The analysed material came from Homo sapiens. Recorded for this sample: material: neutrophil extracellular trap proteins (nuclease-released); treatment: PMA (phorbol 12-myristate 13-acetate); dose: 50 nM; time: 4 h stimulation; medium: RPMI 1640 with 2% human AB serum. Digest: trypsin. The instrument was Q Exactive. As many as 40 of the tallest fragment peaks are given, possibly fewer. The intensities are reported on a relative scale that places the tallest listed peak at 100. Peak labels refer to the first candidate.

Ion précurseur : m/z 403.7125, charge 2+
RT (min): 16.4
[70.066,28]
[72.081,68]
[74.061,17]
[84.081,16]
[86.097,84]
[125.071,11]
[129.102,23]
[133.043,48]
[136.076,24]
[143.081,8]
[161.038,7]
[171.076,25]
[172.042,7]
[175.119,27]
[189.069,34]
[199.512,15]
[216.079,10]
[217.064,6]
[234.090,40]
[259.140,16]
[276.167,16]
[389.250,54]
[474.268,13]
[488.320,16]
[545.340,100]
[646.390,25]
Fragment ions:
175.12: y1 +R
276.17: y2 +T
389.25: y3 +L
488.32: y4 +V
545.34: y5 +G
646.39: y6 +T
259.14: y2-NH3
133.04: a1
234.09: a2
72.08: imm(V)
74.06: imm(T)
86.10: imm(L/I)
Assignment: C[+57.0215]TGVLTR
Posterior probability: 99%
Modifications: carbamidomethylation on C1 | Bonds covered: 6 of 6 | Protein match: Azurocidin (AZU1, P20160) | Organism: Homo sapiens | Cleavage: one end was not made by the enzyme | Order not fixed by the main ion series: none